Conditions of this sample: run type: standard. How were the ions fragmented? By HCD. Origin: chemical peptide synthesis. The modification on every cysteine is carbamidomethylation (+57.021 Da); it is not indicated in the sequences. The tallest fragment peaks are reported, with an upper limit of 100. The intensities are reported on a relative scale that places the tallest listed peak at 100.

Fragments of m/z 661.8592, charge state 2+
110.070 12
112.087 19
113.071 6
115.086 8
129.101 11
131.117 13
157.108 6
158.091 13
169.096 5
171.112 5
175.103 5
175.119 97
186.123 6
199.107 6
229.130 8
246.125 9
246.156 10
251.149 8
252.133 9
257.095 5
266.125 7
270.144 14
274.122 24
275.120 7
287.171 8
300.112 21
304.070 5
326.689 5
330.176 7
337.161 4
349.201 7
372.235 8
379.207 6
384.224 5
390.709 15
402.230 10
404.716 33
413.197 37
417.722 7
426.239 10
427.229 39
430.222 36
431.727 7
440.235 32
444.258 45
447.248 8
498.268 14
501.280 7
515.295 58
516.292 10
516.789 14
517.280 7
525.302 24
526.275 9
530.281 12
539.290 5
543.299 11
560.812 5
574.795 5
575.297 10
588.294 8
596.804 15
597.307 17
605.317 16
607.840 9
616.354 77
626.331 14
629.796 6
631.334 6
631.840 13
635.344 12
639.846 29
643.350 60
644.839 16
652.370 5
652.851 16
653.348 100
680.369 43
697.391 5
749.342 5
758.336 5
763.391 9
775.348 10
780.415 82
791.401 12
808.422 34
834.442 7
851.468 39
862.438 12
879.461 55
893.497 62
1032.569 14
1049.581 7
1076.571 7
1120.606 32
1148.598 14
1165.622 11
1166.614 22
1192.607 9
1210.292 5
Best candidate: LCRLHQAPTAR [0.99]
Fragment annotation: y1 at 175.119 | y2 at 246.156 | y4 at 444.258 | y5 at 515.295 | y6 at 643.350 | y7 at 780.415 | y7^2+ at 390.709 | y8 at 893.497 | y8^2+ at 447.248 | y9^2+ at 525.302 | y10^2+ at 605.317 | b2 at 274.122 | b3 at 430.222 | b5 at 680.369 | b6 at 808.422 | b6^2+ at 404.716 | b7 at 879.461 | b7^2+ at 440.235 | b9^2+ at 539.290 | b10 at 1148.598 | b10^2+ at 574.795 | y1-H2O at 157.108 | y1-NH3 at 158.091 | y2-NH3 at 229.130 | y3-NH3 at 330.176 | y4-NH3 at 427.229 | y5-NH3 at 498.268 | y6-NH3 at 626.331 | y7-NH3 at 763.391 | y9-NH3 at 1032.569 | y9-H2O^2+ at 516.292 | y9-NH3^2+ at 516.789 | y10-NH3 at 1192.607 | y10-NH3^2+ at 596.804 | b3-NH3 at 413.197 | b4-NH3 at 526.275 | b6-NH3 at 791.401 | b7-NH3 at 862.438 | b7-NH3^2+ at 431.727 | b9-H2O^2+ at 530.281 | a2 at 246.125 | a3 at 402.230 | a5 at 652.370 | a7 at 851.468 | a10 at 1120.606 | precursor-H2O^2+ at 652.851 | precursor-NH3^2+ at 653.348 | internal AP at 169.096 | internal PT-CO at 171.112 | internal PT at 199.107 | internal LH at 251.149 | internal APT-H2O at 252.133 | internal HQ at 266.125 | internal APT at 270.144 | internal HQA at 337.161 | internal LHQ at 379.207 | imm(H) at 110.070 | imm(R-NH3) at 112.087 | y10-NH3^2+ isotope at 597.307